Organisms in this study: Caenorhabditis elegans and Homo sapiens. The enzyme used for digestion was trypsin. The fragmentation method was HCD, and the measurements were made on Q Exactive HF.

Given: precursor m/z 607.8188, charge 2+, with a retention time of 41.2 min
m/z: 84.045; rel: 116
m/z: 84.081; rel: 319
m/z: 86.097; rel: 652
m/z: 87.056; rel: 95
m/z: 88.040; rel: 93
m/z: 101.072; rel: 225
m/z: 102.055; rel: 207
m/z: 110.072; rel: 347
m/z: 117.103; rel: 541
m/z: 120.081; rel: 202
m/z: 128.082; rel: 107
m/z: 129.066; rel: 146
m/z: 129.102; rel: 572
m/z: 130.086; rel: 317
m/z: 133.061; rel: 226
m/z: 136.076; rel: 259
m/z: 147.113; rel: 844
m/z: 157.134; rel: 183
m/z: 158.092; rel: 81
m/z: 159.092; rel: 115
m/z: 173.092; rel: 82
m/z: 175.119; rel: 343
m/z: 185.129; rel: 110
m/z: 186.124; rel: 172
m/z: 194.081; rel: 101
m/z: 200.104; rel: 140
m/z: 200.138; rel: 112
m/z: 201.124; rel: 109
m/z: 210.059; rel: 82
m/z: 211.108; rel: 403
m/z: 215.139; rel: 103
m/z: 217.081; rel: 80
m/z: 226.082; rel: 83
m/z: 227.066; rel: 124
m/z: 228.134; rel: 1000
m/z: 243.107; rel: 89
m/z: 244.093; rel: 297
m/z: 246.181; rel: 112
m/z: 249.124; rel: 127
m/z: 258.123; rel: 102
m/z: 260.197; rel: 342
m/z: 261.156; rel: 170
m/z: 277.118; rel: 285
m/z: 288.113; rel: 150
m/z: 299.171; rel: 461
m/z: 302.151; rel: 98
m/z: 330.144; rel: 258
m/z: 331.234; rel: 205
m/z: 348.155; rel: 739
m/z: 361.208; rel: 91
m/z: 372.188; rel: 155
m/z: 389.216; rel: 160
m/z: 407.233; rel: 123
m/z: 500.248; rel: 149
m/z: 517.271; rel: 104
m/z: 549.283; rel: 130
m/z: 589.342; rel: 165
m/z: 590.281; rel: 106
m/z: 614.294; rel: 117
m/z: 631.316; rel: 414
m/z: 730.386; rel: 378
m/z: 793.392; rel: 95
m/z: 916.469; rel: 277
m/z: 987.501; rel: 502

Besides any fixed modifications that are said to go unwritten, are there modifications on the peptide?
None.

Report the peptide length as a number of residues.
Residue count: 11.

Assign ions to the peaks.
| m/z | ion |
|---|---|
| 147.113 | y1 +K |
| 261.156 | y3 +GG |
| 389.216 | y4 +Q |
| 517.271 | y5 +Q |
| 631.316 | y6 +N |
| 730.386 | y7 +V |
| 916.469 | y8 +W |
| 987.501 | y9 +A |
| 228.134 | b2 +VQ |
| 299.171 | b3 +A |
| 129.102 | y1-H2O |
| 130.086 | y1-NH3 |
| 186.124 | y2-H2O |
| 372.188 | y4-NH3 |
| 500.248 | y5-NH3 |
| 614.294 | y6-NH3 |
| 211.108 | b2-NH3 |
| 200.138 | a2 |
| 243.107 | int. QGG |
| 84.045 | immonium Q-NH3 |
| 84.081 | immonium K-NH3 |
| 87.056 | immonium N |
| 101.072 | immonium Q |
| 159.092 | immonium W |

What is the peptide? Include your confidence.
{"VQAWVNQQGGK": "99%"}

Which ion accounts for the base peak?
m/z 228.134 is due to b2, that is, the first 2 residues (VQ), charge 1+.

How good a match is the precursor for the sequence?
Theory gives m/z 607.8175; the error is then +2.2 ppm.

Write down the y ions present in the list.
y1, y3, y4, y5, y6, y7, y8 and y9.